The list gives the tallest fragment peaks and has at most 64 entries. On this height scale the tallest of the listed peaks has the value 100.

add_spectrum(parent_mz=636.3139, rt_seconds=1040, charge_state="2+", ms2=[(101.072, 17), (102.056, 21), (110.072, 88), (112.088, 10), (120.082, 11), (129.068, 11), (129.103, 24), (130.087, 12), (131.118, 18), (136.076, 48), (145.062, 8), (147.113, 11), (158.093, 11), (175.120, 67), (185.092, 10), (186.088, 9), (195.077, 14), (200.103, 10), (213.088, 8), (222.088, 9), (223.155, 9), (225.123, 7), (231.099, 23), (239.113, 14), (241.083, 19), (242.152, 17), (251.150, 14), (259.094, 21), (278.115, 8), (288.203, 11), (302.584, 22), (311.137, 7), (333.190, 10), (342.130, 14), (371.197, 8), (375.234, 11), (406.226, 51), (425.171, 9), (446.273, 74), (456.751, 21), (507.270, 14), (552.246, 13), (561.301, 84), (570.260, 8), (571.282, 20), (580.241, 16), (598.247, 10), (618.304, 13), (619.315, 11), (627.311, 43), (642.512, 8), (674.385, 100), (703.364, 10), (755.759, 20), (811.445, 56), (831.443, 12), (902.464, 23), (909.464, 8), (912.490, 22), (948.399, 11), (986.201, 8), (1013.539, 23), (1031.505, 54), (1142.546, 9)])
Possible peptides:
1. EETTHLDASLR [very high]
Modified residues: none | Chemical formula: C52H86N16O21 | Matched intensity: 61% | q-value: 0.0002 | Order not shown by the fragments: none
Peaks accounted for: {"a1": 102.056, "H immonium": 110.072, "R-NH3 immonium": 112.088, "y1-NH3": 158.093, "y1": 175.120, "int HL-CO": 223.155, "a2": 231.099, "int TH": 239.113, "b2-H2O": 241.083, "int HL": 251.150, "b2": 259.094, "y2": 288.203, "b3-H2O": 342.130, "y3": 375.234, "y7++": 406.226, "y4": 446.273, "y8++": 456.751, "y9++": 507.270, "y5": 561.301, "b5-H2O": 580.241, "b5": 598.247, "parent-H2O++": 627.311, "y6": 674.385, "y7": 811.445, "y8": 912.490, "y9": 1013.539}

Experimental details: Biological source: Toxoplasma gondii RH. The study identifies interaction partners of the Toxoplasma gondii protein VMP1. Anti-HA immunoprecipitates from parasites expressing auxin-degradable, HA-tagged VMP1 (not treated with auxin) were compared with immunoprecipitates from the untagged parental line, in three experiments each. Peptides were generated by digestion with trypsin. Instrument used: Q Exactive HF. Fragmentation used: HCD.